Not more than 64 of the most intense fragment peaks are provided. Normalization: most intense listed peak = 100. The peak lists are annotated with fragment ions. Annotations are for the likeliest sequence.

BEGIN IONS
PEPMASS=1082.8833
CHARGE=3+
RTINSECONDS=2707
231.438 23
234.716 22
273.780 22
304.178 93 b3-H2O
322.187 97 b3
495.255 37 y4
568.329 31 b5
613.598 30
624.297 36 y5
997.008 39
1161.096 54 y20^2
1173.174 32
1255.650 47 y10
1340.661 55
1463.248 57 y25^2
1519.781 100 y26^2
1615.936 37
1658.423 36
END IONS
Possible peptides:
- HAIFVNEDAPNLRDTNAIIEYILENFSK - 0.90
PTMs: none | Molecular formula: C146H224N38O46 | Precursor error: -2.3 ppm | Intensity explained: 65% | Backbone bonds with an ion: 7 of 27 | Measured neutral mass: 3245.628 Da | Residues the ladder does not order: H1-A2, F4-V5, N6-D8, A9-I18, I19-L23, N25-K28

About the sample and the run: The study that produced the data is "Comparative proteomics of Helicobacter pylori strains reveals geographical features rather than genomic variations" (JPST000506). The proteins were cleaved with trypsin.